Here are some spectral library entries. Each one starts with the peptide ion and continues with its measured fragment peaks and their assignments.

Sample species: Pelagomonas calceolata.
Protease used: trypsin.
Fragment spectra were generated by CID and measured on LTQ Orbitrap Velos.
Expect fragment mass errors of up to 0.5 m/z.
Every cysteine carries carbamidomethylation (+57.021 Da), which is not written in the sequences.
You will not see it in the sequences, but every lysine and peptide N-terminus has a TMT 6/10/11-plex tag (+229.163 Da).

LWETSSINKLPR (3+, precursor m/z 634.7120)
230.10 19
231.21 4
255.15 6
272.13 11 y2
315.21 5 a1
336.14 4
343.18 9 b1
376.34 5
377.32 4
414.77 4
420.31 4
429.14 6
458.27 3
472.26 4
485.33 5
492.22 5
500.44 28
507.73 7
509.35 4
515.70 7
519.43 5
528.62 4
529.34 10 b2
530.29 4 b2 iso1
532.74 5
545.26 4
558.76 7
563.36 6
564.32 8
565.36 4
572.32 5
573.17 4
578.68 3
585.86 3
588.57 7
591.09 4
591.94 4
594.89 3
595.66 7
596.99 3
598.40 4
601.78 4
603.51 4
605.15 4
606.26 8
608.33 4
651.72 6
652.62 3
658.31 18 b3
659.46 5 b3 iso1
660.42 4
672.90 5
678.51 3
687.50 7
698.18 4
702.48 6
703.60 5
709.01 6
714.98 4
737.26 11
742.49 5 y4
745.56 5
746.44 4
750.15 38
751.25 4
759.15 13
759.78 30 b9(2+)
760.57 4
763.43 5
771.66 9
772.53 10
773.27 8
780.52 40 y11(2+)
781.24 22
793.76 4
794.54 3
795.43 4
801.88 5
802.75 7
806.80 4
814.72 9
815.50 6
816.35 28 b10(2+)
828.60 5
836.91 7
837.59 37
838.58 5
851.14 6
856.51 7 y5
857.59 5 y5 iso1
863.58 6
864.40 16 b11(2+)
865.44 16
866.83 3
872.60 24
873.50 100
874.62 35
875.43 12
876.34 4
933.55 3
Conf.: confident

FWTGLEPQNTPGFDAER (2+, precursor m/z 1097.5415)
375.13 14 y3
376.07 3 y3 iso1
377.21 16 b1
535.38 8 a2
563.32 15 b2
564.34 4 b2 iso1
620.63 4
636.33 3
637.52 3
646.61 2
664.46 12 b3
665.42 4 b3 iso1
677.64 2
704.40 3
721.43 18 b4
722.46 9 b4 iso1
723.71 3
731.45 4
783.56 3
791.46 38 y7
792.43 10 y7 iso1
793.33 2
806.56 11 a5
807.53 4
832.62 2
834.54 20 b5
835.51 13 b5 iso1
836.74 3
848.51 5
849.55 3
874.23 4
892.42 12 y8
893.48 9 y8 iso1
912.38 5
913.68 3
935.68 13 a6
936.61 6
937.59 3
945.59 3 b6-H2O
962.66 5
963.63 99 b6
964.64 45 b6 iso1
965.60 10
989.44 4 y9-NH3
1006.70 4
1007.50 2
1021.35 2
1044.58 2
1061.51 3
1065.54 26
1067.31 10
1187.64 5
1188.71 9 b8
1189.76 3 b8 iso1
1213.64 5 y11-H2O
1214.66 8 y11-NH3
1215.53 3 y11-NH3 iso1
1231.68 100 y11
1232.68 50 y11 iso1
1233.63 24
1234.48 6
1281.84 9
1282.88 7
1302.76 9 b9
1303.76 10
1304.98 3
1342.79 7
1343.64 5
1344.74 6
1359.80 4
1360.75 24 y12
1361.74 12 y12 iso1
1362.82 3
1375.75 2 a10
1385.79 4 b10-H2O
1386.76 4 b10-NH3
1403.82 8 b10
1404.86 7 b10 iso1
1405.83 4
1473.79 4 y13
1474.84 4 y13 iso1
1475.71 3
1530.80 17 y14
1531.89 9 y14 iso1
1532.78 5
1558.92 2
1588.08 2
1614.09 2
1631.88 16 y15
1632.85 11 y15 iso1
1634.07 8
1706.12 2
1800.99 3 y16-NH3
1803.13 2
1817.95 10 y16
1818.92 9 y16 iso1
1819.96 13 b14
1821.00 12 b14 iso1
1821.93 5
1823.06 4
Conf.: confident

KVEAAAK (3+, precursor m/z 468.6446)
230.10 9
231.05 1
248.15 1
280.25 6
294.22 8 b1(2+)
329.76 8
330.40 1
343.84 7 b2(2+)
376.27 6 y1
377.24 1 y1 iso1
386.45 1
390.51 1
394.31 8
394.92 1
408.27 34 b3(2+)
409.00 8
416.36 2
429.30 1
430.08 8
432.16 2
433.26 2
435.07 1
436.42 2
442.21 1
443.79 8 b4(2+)
444.42 2
447.27 2
479.58 6 b5(2+)
500.89 2
514.90 5 b6(2+)
518.32 8 y3
519.44 3 y3 iso1
523.82 8
545.32 2
547.98 1
572.78 1
588.10 12
589.38 12 y4
590.38 4 y4 iso1
591.55 1
608.94 2
614.26 1
615.14 9
616.54 5
623.31 23
624.24 100
625.58 43
626.70 2
658.45 1
718.42 4 y5
719.40 2 y5 iso1
817.45 4 y6
818.44 1 y6 iso1
1089.66 2
1090.70 1
Conf.: confident

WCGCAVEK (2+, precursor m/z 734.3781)
230.08 36
243.19 9
300.05 14
318.07 11
355.10 60
356.13 13
358.23 9
375.19 12
376.25 56 y1
377.23 8 y1 iso1
388.33 14 a1
416.23 30 b1
430.52 8
431.14 20
454.75 93
455.57 17
458.24 8
472.27 14
473.40 9
487.24 8 y2-H2O
505.32 35 y2
506.25 9 y2 iso1
515.26 45
516.26 11
548.26 11 a2
560.20 10
576.23 23 b2
577.26 12
599.16 17
603.37 11
604.43 29 y3
605.60 8 y3 iso1
613.37 8
617.22 24
619.56 10
633.35 12 b3
642.40 9
646.35 20
654.17 9
655.30 12
656.23 13
657.51 10
660.42 22
661.33 8
670.84 8
673.34 11
675.46 19 y4
676.45 11
678.33 12
679.45 8
685.36 12
686.31 9
689.12 42
694.23 11
695.69 8
700.37 10
701.33 13
702.39 32
703.38 89
704.36 34
705.37 10
707.48 10
761.49 13
793.37 20 b4
805.40 10
813.48 8
834.40 16
835.46 15 y5
836.45 10
848.47 12
849.42 8
864.40 24 b5
865.46 13 b5 iso1
875.47 9 y6-NH3
891.45 63
892.49 60 y6
893.64 20 y6 iso1
963.51 26 b6
964.52 13 b6 iso1
1002.61 8
1020.51 25
1021.57 18
1022.65 17
1052.55 49 y7
1053.55 19 y7 iso1
1054.71 8
1092.51 28 b7
1093.53 16 b7 iso1
1110.63 12
1238.75 23
1239.75 12
1292.58 8
1293.52 18
1294.49 13
1309.67 41
1310.66 100
1311.60 72
1312.63 49
1313.66 37
1314.86 12
Conf.: confident

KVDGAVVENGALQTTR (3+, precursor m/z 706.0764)
230.08 12
287.26 5
329.98 9
358.24 6
376.34 6
377.42 4
401.40 100 b3(2+)
429.65 18
430.79 8
433.44 11
451.54 28
464.67 5
465.50 52 b5(2+)
477.31 7
500.87 22
501.76 6
505.37 17 y4
506.48 4 y4 iso1
514.91 59 b6(2+)
515.91 15
544.50 5
550.61 5
562.53 5
564.43 42 b7(2+)
565.27 15
589.44 48
590.40 17
591.34 5
615.24 6
616.53 6
618.26 7
619.41 6
626.38 4
627.74 6
628.96 30 b8(2+)
629.59 12
630.28 7
643.44 5
644.37 6
645.55 5
663.57 4
665.73 4
667.06 5
670.73 7
671.75 4
673.20 25
674.97 5
677.09 9 b9-H2O(2+)
678.19 5
678.83 4
679.48 6
714.62 8 b10(2+)
715.63 5
746.49 20 y7
747.59 6 y7 iso1
750.23 15 b11(2+)
791.63 4
801.64 5 b3
806.38 5
807.25 4
821.54 38
822.50 23
823.63 5
848.53 5
860.51 24 y8
861.54 10 y8 iso1
870.66 4 b13(2+)
871.78 6
905.58 10
906.70 4
929.66 6 b5
944.36 4
971.49 13 b15(2+) or y9-H2O
972.63 9
973.38 5
977.68 4
979.86 13
980.65 23
981.56 20
982.41 7
989.57 21 y9
990.65 11 y9 iso1
1028.89 4
1029.96 4
1052.66 10
1053.61 5
1088.67 17 y10
1089.66 7 y10 iso1
1180.66 4
1182.02 4
1187.73 4 y11
1251.75 6
1252.68 14
1253.73 8
1254.69 9
1255.85 11
1256.82 4
1315.80 13 y13
1316.83 14
1317.72 4
Conf.: confident

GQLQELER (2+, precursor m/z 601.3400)
175.07 18 y1
230.19 27
243.23 6
269.30 9
287.16 17 b1 or y2-NH3
304.28 7 y2
329.13 5
346.88 8
353.36 5
354.04 6
363.23 13
364.39 5
365.46 5
382.16 7
387.27 7 a2
388.58 6
393.26 13
400.45 7
402.37 74
403.23 49
415.34 44 b2
416.24 6 b2 iso1
417.26 45 y3
418.27 10 y3 iso1
459.39 4
467.69 7
488.65 6
500.37 14 a3
502.75 12
503.92 5
507.56 5
528.45 40 b3
529.43 13 b3 iso1
530.36 5
544.04 9
545.17 9
546.35 12 y4
552.58 5
554.91 8
555.74 5
564.45 10
572.57 16
573.27 29
574.09 7
579.06 9
608.79 5
622.57 9
628.42 8
638.38 5 b4-H2O
647.39 7
648.36 9
649.42 5
656.44 35 b4
657.50 22
661.91 5
674.45 12 y5
686.93 38
715.55 19
716.40 5
718.96 9
729.13 12
750.86 7
752.43 8
753.48 7
757.52 18 a5
758.54 7
767.35 5
768.46 8 b5-NH3
780.51 5
784.53 4
785.55 100 b5
786.50 37 b5 iso1
787.54 17 y6
788.59 9 y6 iso1
789.92 67
791.25 16
812.91 5
821.16 11
822.09 8
865.55 7
898.63 30 b6
899.61 11 b6 iso1
915.64 7 y7
931.58 11
932.61 13
972.65 16
973.68 8
996.59 6
999.69 8 a7
1026.63 7
1027.65 52 b7
1028.68 30 b7 iso1
1029.59 13
1042.56 10
1043.64 42
1044.66 54
1045.66 58
1046.64 31
1047.68 39
1048.65 18
Conf.: confident